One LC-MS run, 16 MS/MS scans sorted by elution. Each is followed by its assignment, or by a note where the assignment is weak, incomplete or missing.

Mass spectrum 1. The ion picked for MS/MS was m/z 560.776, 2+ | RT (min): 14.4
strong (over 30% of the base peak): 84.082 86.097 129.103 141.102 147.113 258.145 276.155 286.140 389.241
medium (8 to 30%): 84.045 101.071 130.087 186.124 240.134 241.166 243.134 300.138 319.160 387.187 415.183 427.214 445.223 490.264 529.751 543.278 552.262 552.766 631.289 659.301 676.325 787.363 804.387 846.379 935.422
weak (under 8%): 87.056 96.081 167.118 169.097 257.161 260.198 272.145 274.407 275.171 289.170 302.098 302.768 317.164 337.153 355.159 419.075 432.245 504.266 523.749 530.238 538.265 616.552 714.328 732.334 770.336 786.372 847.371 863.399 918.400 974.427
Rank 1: K(+57.02)MQGETNQK
Conf.: 80%
Also possible: (+57.02)-KMQGETNQK - 10%
Ion assignments (first sequence): 84.045 imm. E-H2O, 84.082 imm. K-NH3, 87.056 imm. N, 101.071 imm. Q, 129.103 y1-H2O, 130.087 y1-NH3, 147.113 y1, 257.161 y2-H2O, 258.145 y2-NH3, 275.171 y2, 289.170 a2, 300.138 b2-NH3, 317.164 b2, 415.183 b7-NH3++, 427.214 b3-H2O, 445.223 b3, 490.264 y4, 552.262 precursor-NH3++, 552.766 precursor-NH3++ iso1, 631.289 b5, 659.301 y6-NH3, 676.325 y6, 714.328 b6-H2O, 732.334 b6, 786.372 y7-H2O, 787.363 y7-NH3, 804.387 y7, 846.379 b7, 918.400 y8-NH3, 935.422 y8, 974.427 b8

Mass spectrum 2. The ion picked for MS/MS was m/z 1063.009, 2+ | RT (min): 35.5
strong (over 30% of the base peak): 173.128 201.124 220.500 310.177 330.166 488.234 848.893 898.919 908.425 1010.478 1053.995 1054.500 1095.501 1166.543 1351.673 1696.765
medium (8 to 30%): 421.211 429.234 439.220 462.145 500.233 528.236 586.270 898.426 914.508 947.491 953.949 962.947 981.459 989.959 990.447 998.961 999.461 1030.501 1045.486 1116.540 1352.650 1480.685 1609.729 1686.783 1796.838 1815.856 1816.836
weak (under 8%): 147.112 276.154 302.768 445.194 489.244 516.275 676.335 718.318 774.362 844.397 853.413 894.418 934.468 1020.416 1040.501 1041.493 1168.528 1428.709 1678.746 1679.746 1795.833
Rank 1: SLEVSEEK(+57.02)ANQREEEYK
Conf.: 90%
Modified residues: carbamidomethylation on K8 | Molecular formula: C88H141N25O36
Ion assignments: 147.112 y1, 173.128 a2, 201.124 b2, 310.177 y2, 330.166 b3, 421.211 y3-H2O, 429.234 b4, 439.220 y3, 445.194 int. EVSE, 516.275 b5, 676.335 y10++, 774.362 b7, 848.893 y13++, 853.413 y6, 898.426 y14++, 908.425 b15++, 953.949 y15-H2O++, 962.947 y15++, 981.459 y7, 989.959 b16++, 1010.478 y16-H2O++, 1030.501 b9, 1053.995 precursor-H2O++, 1054.500 precursor-NH3++, 1095.501 y8, 1166.543 y9, 1351.673 y10, 1428.709 b12, 1480.685 y11, 1609.729 y12, 1678.746 y13-H2O, 1679.746 y13-NH3, 1686.783 b14, 1696.765 y13, 1795.833 y14, 1796.838 y14 iso1, 1815.856 b15

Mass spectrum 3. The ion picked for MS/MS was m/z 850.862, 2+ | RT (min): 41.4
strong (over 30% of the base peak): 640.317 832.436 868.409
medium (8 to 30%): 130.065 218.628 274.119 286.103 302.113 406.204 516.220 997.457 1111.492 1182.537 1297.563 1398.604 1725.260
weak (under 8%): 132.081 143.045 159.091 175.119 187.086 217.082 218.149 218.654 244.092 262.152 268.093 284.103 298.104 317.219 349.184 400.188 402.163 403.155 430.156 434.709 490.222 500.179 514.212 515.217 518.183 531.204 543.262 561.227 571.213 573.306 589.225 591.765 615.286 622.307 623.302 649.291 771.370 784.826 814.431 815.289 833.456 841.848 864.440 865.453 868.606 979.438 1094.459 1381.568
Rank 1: DWTDANEPMPHGSSR selected as M+1
Conf.: 99%
Modified residues: none | Molecular formula: C70H102N22O26S
Ion assignments: 159.091 imm. W, 175.119 y1, 217.082 int. TD, 244.092 int. NE, 262.152 y2, 274.119 a2, 284.103 b2-H2O, 302.113 b2, 349.184 y3, 402.163 int. TDAN, 403.155 b3, 406.204 y4, 430.156 int. DANE, 434.709 y8++, 490.222 y9-H2O++, 500.179 b4-H2O, 518.183 b4, 543.262 y5, 561.227 a5, 571.213 b5-H2O, 589.225 b5, 591.765 y11++, 622.307 y6-H2O, 640.317 y6, 649.291 y12++, 815.289 b7-NH3, 841.848 precursor-NH3++, 868.409 y8, 979.438 y9-H2O, 997.457 y9, 1094.459 y10-NH3, 1111.492 y10, 1182.537 y11, 1297.563 y12, 1381.568 y13-NH3, 1398.604 y13

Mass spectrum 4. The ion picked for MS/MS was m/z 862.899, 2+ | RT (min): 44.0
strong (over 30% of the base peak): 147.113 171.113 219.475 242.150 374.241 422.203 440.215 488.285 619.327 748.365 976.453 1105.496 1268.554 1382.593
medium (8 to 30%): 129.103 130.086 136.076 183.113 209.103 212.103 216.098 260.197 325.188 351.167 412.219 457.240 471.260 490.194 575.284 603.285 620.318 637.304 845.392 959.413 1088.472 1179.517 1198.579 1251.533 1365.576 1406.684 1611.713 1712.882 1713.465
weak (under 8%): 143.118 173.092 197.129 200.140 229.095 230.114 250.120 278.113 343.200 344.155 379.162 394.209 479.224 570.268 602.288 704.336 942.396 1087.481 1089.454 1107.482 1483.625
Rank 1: IGATNYENNEMNNIK
Conf.: 99%
Modified residues: none | Molecular formula: C71H113N21O27S
Ion assignments: 129.103 y1-H2O, 130.086 y1-NH3, 136.076 imm. Y, 143.118 a2, 147.113 y1, 171.113 b2, 173.092 int. AT, 212.103 int. GAT-H2O, 216.098 int. TN, 229.095 int. NN, 230.114 int. GAT, 242.150 b3, 250.120 int. NY-CO, 260.197 y2, 278.113 int. NY, 325.188 b4-H2O, 343.200 b4, 344.155 int. GATN, 374.241 y3, 379.162 int. TNY, 440.215 b5-NH3, 457.240 b5, 471.260 y4-NH3, 488.285 y4, 602.288 b6-H2O, 603.285 b6-NH3, 619.327 y5, 748.365 y6, 959.413 b9-H2O, 976.453 y8, 1087.481 y9-H2O, 1088.472 b10-H2O, 1089.454 b10-NH3, 1105.496 y9, 1251.533 y10-NH3, 1268.554 y10, 1365.576 y11-NH3, 1382.593 y11, 1611.713 y14

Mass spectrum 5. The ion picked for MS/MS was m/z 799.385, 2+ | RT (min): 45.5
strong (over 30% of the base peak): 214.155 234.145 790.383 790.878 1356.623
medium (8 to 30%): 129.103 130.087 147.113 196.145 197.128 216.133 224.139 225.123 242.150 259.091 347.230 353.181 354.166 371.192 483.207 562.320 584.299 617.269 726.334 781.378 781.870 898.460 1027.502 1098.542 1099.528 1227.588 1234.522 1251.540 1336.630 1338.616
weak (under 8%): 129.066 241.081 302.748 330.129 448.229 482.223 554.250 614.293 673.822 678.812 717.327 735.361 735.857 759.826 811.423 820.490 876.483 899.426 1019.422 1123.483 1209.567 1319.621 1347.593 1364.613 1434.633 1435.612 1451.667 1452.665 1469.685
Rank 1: QLEEAESQVSQLSK plus a sodium ion in place of a proton (+21.982 Da), site not determined
Conf.: 90%
Ion assignments: 129.103 y1-H2O, 130.087 y1-NH3, 147.113 y1, 214.155 a2, 216.133 y2-H2O, 224.139 b2-H2O, 225.123 b2-NH3, 234.145 y2, 241.081 int. EE-H2O, 242.150 b2, 259.091 int. EE, 330.129 int. EEA, 347.230 y3, 353.181 b3-H2O, 354.166 b3-NH3, 371.192 b3, 482.223 b4-H2O, 483.207 b4-NH3, 554.250 b5-NH3, 562.320 y5, 614.293 y11++, 678.812 y12++, 735.361 y13++, 735.857 y13++ iso1, 790.383 precursor-H2O++, 790.878 precursor-NH3++, 876.483 y8, 1019.422 b9-NH3, 1027.502 y9, 1098.542 y10, 1123.483 b10, 1209.567 y11-H2O, 1227.588 y11, 1234.522 b11-NH3, 1251.540 b11, 1336.630 a12, 1338.616 y12-H2O, 1347.593 b12-NH3, 1356.623 y12, 1364.613 b12, 1434.633 b13-NH3, 1451.667 b13, 1452.665 y13-NH3, 1469.685 y13

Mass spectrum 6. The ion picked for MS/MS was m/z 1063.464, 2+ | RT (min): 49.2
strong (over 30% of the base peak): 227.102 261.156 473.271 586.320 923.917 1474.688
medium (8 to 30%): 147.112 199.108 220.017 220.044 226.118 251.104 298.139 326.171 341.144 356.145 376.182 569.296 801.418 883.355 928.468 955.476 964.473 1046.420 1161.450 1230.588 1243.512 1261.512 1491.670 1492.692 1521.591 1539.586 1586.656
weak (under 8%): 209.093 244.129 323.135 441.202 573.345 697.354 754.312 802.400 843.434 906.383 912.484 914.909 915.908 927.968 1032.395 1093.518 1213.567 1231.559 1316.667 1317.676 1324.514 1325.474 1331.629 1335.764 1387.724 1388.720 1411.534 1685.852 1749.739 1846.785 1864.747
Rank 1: DYPEEGGFHEYSQPLDNK selected as M+1
Conf.: 99%
Modified residues: none | Molecular formula: C94H129N23O34
Ion assignments: 147.112 y1, 199.108 int. PE-CO, 209.093 int. PE-H2O, 226.118 int. QP, 227.102 int. PE, 244.129 y2-NH3, 251.104 a2, 261.156 y2, 326.171 int. PLD, 356.145 int. PEE, 376.182 y3, 569.296 y5-NH3, 586.320 y5, 697.354 y6-NH3, 801.418 y7, 914.909 y16-H2O++, 923.917 y16++, 964.473 y8, 1032.395 b9, 1093.518 y9, 1161.450 b10, 1213.567 y10-NH3, 1230.588 y10, 1324.514 b11, 1411.534 b12, 1491.670 y13, 1521.591 b13-H2O, 1539.586 b13, 1749.739 b15, 1846.785 b16-H2O, 1864.747 b16

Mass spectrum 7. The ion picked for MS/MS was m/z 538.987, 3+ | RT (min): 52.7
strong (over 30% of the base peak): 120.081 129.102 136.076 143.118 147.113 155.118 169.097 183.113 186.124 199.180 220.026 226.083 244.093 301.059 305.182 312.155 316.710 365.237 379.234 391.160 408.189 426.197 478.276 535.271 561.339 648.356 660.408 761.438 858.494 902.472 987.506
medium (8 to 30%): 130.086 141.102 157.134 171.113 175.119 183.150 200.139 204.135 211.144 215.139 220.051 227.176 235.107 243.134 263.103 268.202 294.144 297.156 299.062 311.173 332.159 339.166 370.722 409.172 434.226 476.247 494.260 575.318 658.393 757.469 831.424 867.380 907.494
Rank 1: IYK(+57.02)VVPPILTETGK
Conf.: 50%
Also possible: (+57.02)-IYKVVPPILTETGK - 40%
Ion assignments (first sequence): 129.102 y1-H2O, 130.086 y1-NH3, 136.076 imm. Y, 147.113 y1, 186.124 y2-H2O, 204.135 y2, 305.182 y3, 370.722 b6-NH3++, 379.234 b6++, 434.226 y4, 478.276 y9++, 535.271 y5, 561.339 b4, 648.356 y6, 660.408 b5, 757.469 b6, 761.438 y7, 858.494 y8

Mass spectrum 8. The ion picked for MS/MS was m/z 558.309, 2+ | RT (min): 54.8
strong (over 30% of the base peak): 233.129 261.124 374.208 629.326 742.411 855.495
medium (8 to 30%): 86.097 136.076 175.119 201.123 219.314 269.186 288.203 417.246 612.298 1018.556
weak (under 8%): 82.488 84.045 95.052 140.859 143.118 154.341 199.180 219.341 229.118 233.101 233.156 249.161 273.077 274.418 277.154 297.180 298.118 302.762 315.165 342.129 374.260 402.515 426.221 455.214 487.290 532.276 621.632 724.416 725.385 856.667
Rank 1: PYILPDELR
Conf.: 99%
Modified residues: none | Molecular formula: C52H82N12O15
Ion assignments: 84.045 imm. E-H2O, 86.097 imm. L/I, 136.076 imm. Y, 175.119 y1, 233.129 a2, 249.161 int. YI-CO, 261.124 b2, 277.154 int. YI, 288.203 y2, 315.165 y5++, 342.129 int. PDE, 374.208 b3, 417.246 y3, 455.214 int. LPDE, 487.290 b4, 532.276 y4, 612.298 y5-NH3, 629.326 y5, 725.385 y6-NH3, 742.411 y6, 855.495 y7, 1018.556 y8

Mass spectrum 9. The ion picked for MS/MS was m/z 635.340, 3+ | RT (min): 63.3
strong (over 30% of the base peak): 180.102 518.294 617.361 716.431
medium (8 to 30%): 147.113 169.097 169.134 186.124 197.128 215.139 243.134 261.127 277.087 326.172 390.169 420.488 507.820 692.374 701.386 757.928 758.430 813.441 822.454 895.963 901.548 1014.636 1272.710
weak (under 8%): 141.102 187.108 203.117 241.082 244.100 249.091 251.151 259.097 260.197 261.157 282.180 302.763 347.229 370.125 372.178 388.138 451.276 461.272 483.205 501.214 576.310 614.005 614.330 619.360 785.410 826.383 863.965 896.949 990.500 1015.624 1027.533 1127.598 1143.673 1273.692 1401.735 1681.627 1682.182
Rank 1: IM(+15.99)ELEEELK(+57.02)VVGNSLK
Conf.: 90%
Modified residues: oxidation on M2 and carbamidomethylation on K9 | Molecular formula: C82H142N20O29S
Ion assignments: 147.113 y1, 197.128 b2-CH4SO, 215.139 int. EL-CO, 243.134 int. EL, 249.091 int. M(+15.99)E-CO, 260.197 y2, 261.127 b2, 277.087 int. M(+15.99)E, 326.172 b3-CH4SO, 347.229 y3, 370.125 int. EEE-H2O, 372.178 int. ELE, 388.138 int. EEE, 390.169 b3, 451.276 y8++, 461.272 y4, 507.820 y9++, 518.294 y5, 614.005 precursor-CH4SO+++, 617.361 y6, 692.374 y12-H2O++, 701.386 y12++, 716.431 y7, 757.928 y13++, 758.430 y13++ iso1, 813.441 y14-H2O++, 822.454 y14++, 826.383 b7-CH4SO, 863.965 y15-CH4SO++, 895.963 y15++, 901.548 y8, 1014.636 y9, 1143.673 y10, 1272.710 y11

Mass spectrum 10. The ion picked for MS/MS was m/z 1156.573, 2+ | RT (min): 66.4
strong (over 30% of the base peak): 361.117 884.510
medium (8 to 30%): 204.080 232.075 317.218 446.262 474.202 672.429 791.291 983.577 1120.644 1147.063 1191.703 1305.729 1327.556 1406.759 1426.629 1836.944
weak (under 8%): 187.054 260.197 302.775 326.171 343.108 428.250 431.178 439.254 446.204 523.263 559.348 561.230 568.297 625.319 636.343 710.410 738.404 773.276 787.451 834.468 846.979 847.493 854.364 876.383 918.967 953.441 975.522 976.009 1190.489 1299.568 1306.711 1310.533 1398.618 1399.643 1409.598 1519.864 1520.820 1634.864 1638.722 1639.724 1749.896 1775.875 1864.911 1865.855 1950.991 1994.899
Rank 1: C(+57.02)AEISDDITNAHVPDLIEGLK selected as M+2
Conf.: 99%
Modified residues: carbamidomethylation on C1 | Molecular formula: C98H160N26O36S
Ion assignments: 204.080 a2, 232.075 b2, 260.197 y2, 317.218 y3, 326.171 int. PDL, 343.108 b3-H2O, 361.117 b3, 428.250 y4-H2O, 431.178 int. ISDD, 439.254 int. PDLI, 446.204 a4, 446.262 y4, 474.202 b4, 559.348 y5, 561.230 b5, 568.297 int. PDLIE, 625.319 int. PDLIEG, 672.429 y6, 773.276 b7-H2O, 787.451 y7, 791.291 b7, 876.383 b16++, 884.510 y8, 918.967 y17++, 975.522 y18++, 983.577 y9, 1120.644 y10, 1147.063 precursor-NH3++, 1190.489 b11, 1299.568 a12, 1305.729 y12, 1310.533 b12-NH3, 1327.556 b12, 1406.759 y13, 1409.598 b13-NH3, 1426.629 b13, 1519.864 y14, 1634.864 y15, 1638.722 b15, 1639.724 b15 iso1, 1749.896 y16, 1836.944 y17, 1864.911 b17

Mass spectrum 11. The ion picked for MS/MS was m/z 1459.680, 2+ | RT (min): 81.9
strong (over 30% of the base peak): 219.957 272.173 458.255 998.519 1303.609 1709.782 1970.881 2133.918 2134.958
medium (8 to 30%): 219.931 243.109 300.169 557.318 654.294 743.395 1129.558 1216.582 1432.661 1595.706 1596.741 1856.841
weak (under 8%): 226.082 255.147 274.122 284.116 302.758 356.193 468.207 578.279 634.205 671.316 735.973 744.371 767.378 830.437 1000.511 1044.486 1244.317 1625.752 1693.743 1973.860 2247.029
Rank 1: WLENQLYNFNYESSMPASWVWPR selected as M+1
Conf.: 99%
Modified residues: none | Molecular formula: C137H185N33O37S
Ion assignments: 243.109 int. NQ, 255.147 y2-NH3, 272.173 y2, 300.169 b2, 356.193 int. NQL, 458.255 y3, 557.318 y4, 654.294 b5-NH3, 671.316 b5, 743.395 y5, 767.378 b6-NH3, 830.437 y6, 998.519 y8, 1044.486 b8-NH3, 1129.558 y9, 1216.582 y10, 1303.609 y11, 1432.661 y12, 1595.706 y13, 1596.741 b12-H2O, 1709.782 y14, 1856.841 y15, 1970.881 y16, 2133.918 y17, 2247.029 y18

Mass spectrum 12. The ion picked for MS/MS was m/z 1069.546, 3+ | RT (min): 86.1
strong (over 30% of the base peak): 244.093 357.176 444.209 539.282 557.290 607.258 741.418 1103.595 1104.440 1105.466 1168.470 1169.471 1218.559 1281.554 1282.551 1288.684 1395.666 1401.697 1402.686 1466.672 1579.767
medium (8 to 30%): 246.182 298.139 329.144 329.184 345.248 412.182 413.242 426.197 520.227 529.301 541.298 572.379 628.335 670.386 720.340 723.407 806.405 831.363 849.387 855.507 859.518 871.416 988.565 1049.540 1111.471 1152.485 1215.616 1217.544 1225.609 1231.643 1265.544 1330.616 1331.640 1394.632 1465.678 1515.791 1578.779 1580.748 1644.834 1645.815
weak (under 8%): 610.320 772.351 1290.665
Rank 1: NVDTVDAGVYTIEAINELGQDESSINLVVK selected as M+1
Conf.: 90%
Modified residues: none | Molecular formula: C138H225N35O52
Ion assignments: 244.093 int. DAG, 246.182 y2, 329.144 b3, 345.248 y3, 357.176 int. INE, 412.182 b4-H2O, 572.379 y5, 772.351 b8, 859.518 y8, 871.416 b9, 988.565 y9, 1103.595 y10, 1231.643 y11, 1288.684 y12, 1644.834 y15

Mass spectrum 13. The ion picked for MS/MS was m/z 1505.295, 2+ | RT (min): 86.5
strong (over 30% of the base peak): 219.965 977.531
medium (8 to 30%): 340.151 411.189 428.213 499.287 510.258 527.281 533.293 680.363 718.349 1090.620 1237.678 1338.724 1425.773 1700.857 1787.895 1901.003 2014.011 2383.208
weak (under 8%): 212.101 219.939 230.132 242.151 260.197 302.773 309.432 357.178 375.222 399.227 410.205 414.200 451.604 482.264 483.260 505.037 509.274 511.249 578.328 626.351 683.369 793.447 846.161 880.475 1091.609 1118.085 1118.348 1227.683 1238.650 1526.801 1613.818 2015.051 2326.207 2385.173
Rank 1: QLDAVVGPNTILSSSTSTFLPSLFSADLK selected as M+1
Conf.: 99%
Modified residues: none | Molecular formula: C135H218N32O45
Ion assignments: 212.101 int. PN, 242.151 b2, 260.197 y2, 340.151 b3-NH3, 357.178 b3, 375.222 y3, 410.205 b4-H2O, 411.189 b4-NH3, 428.213 b4, 499.287 a5, 509.274 b5-H2O, 510.258 b5-NH3, 527.281 b5, 533.293 y5, 626.351 b6, 680.363 y6, 683.369 b7, 793.447 y7, 880.475 y8, 977.531 y9, 1090.620 y10, 1237.678 y11, 1338.724 y12, 1425.773 y13, 1526.801 y14, 1613.818 y15, 1700.857 y16, 1787.895 y17, 1901.003 y18, 2014.011 b20-H2O, 2015.051 b20-NH3, 2326.207 y22, 2383.208 y23

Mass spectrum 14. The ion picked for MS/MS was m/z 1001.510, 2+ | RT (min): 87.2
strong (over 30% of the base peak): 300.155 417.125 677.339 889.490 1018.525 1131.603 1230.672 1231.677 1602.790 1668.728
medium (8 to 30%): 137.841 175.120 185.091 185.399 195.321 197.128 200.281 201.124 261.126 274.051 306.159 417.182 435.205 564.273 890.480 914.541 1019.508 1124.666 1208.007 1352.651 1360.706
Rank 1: ADLVDQEVLELVEIEMR selected as M+1
Conf.: 98%
Modified residues: none | Molecular formula: C86H145N21O31S
Ion assignments: 175.120 y1, 300.155 b3, 306.159 y2, 435.205 y3, 677.339 y5, 889.490 y7, 1018.525 y8, 1131.603 y9, 1230.672 y10, 1231.677 y10 iso1, 1602.790 y13

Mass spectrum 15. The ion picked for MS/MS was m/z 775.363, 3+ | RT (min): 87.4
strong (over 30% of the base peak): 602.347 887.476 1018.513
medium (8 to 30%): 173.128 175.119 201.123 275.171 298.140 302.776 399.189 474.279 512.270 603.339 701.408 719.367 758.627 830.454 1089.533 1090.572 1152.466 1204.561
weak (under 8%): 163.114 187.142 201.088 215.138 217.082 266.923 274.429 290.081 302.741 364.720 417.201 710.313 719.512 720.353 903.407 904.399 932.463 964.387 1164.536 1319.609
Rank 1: DTVTLAC(+57.02)EIDDAMGEVQWLR selected as M+2
Conf.: 99%
Modified residues: carbamidomethylation on C7 | Molecular formula: C98H156N26O35S2
Ion assignments: 173.128 int. TV-CO, 175.119 y1, 187.142 int. TL-CO, 201.123 int. TV, 215.138 int. TL, 217.082 b2, 290.081 int. C(+57.02)E, 298.140 b3-H2O, 399.189 b4-H2O, 417.201 b4, 474.279 y3, 512.270 b5-H2O, 602.347 y4, 701.408 y5, 830.454 y6, 887.476 y7, 1018.513 y8, 1089.533 y9, 1204.561 y10, 1319.609 y11

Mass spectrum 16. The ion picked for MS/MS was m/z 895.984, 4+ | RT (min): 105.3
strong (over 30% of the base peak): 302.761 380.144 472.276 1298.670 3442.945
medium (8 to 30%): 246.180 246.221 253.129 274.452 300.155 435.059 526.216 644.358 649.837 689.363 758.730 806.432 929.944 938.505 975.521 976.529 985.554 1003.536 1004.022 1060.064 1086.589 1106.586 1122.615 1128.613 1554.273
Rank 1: IDAENLLEEAIIHISQAIEQNLHIEVTAPEVK selected as M+1
Conf.: 80%
Also possible: IDAEN(+0.98)LLEEAIIHISQAIEQNLHIEVTAPEVK - 10%; anything else - 10%
Ion assignments (first sequence): 246.180 y2, 300.155 b3, 472.276 y4, 526.216 b5-NH3, 644.358 y6, 975.521 y26+++, 985.554 y9, 1003.536 y18++, 1060.064 y19++, 1122.615 y10, 1128.613 y20++

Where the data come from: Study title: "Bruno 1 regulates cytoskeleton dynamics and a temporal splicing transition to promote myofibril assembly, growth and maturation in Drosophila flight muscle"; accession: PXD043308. Organism: Drosophila melanogaster. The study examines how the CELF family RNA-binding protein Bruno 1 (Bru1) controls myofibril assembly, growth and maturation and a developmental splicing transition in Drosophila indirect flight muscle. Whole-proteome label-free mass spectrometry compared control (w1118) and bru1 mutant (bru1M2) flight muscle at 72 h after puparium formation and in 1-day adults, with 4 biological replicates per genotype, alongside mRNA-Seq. The sample: material: flight muscle. Proteins were proteolysed with trypsin. Precursors were fragmented using HCD; instrument: Q Exactive HF.